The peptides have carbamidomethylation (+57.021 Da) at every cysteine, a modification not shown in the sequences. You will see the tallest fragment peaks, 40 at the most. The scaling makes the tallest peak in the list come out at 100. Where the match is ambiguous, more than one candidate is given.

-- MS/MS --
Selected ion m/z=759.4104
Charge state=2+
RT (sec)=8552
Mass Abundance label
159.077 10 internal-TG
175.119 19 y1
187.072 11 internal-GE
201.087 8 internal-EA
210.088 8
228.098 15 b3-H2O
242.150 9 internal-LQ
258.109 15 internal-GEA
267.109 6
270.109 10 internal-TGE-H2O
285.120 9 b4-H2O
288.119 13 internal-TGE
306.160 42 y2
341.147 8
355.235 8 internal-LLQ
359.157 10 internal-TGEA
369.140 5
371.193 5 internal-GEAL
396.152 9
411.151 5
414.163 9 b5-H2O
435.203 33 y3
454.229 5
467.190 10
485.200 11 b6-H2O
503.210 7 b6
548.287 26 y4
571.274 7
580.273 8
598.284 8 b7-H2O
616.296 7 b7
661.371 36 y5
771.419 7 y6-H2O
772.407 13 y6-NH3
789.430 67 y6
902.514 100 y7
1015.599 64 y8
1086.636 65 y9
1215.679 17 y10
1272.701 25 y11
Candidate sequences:
1. GSTGEALLQLLEMR: near certain
Matched intensity: 91% | Backbone bonds with an ion: 11 of 13 | Measured neutral mass: 1516.806 Da | Stretches of unproven order: G1-T3

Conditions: Proteolytic enzyme: trypsin. Recorded on Q Exactive.